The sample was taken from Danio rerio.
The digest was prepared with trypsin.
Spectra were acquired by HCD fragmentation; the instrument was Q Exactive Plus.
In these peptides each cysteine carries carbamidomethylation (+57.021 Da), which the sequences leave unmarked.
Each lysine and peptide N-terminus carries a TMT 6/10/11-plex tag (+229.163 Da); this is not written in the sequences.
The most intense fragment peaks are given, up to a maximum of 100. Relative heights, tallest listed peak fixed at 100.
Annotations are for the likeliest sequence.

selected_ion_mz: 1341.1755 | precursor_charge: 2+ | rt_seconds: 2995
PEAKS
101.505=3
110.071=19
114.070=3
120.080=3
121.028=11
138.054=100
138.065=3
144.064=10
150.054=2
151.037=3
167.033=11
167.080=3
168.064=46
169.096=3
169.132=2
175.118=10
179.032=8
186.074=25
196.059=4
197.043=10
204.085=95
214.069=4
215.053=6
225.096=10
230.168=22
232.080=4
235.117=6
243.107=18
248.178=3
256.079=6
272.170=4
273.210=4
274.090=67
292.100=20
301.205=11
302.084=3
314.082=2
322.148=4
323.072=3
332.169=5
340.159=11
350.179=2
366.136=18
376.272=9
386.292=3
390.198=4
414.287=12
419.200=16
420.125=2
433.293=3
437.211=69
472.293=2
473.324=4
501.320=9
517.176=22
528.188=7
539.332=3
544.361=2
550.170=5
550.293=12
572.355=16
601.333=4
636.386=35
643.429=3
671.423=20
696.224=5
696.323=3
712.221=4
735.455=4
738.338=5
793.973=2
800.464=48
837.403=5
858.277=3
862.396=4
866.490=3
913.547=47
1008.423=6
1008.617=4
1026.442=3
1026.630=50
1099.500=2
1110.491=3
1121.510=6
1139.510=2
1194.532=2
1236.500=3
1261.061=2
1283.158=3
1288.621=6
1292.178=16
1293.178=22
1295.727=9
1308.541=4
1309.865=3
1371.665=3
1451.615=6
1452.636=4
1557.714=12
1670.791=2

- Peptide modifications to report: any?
  Yes. Reportable: phosphorylation on S16.

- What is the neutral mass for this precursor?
  The value is 2680.336 Da, the product of (m/z − 1.00728) and 2.

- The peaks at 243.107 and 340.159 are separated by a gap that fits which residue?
  Subtraction gives 97.052, which matches the residue mass of proline (P) (97.053).

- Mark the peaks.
  243.107 → y2 +HS
340.159 → y3 +P
437.211 → y4 +P
550.293 → y5 +L
301.205 → b1 +A
414.287 → b2 +L
501.320 → b3 +S
572.355 → b4 +A
671.423 → b5 +V
800.464 → b6 +E
913.547 → b7 +I
1026.630 → b8 +L
1295.727 → b11 +PGD
225.096 → y2-H2O
322.148 → y3-H2O
419.200 → y4-H2O
862.396 → y8-H3PO4
1288.621 → y12-H3PO4
1557.714 → y15-H3PO4
1670.791 → y16-H3PO4
1008.617 → b8-H2O
273.210 → a1
386.292 → a2
473.324 → a3
544.361 → a4
643.429 → a5
1292.178 → prec-H3PO4^2
332.169 → internal-PPH
110.071 → immonium H
230.168 → whole tag

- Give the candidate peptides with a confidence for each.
  * ALSAVEILPGDGQQLS[Phospho]QDLPPHS (99%)

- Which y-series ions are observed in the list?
  y2, y3, y4 and y5.

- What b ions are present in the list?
  b1, b2, b3, b4, b5, b6, b7, b8 and b11.

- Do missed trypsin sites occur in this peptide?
  Zero missed sites.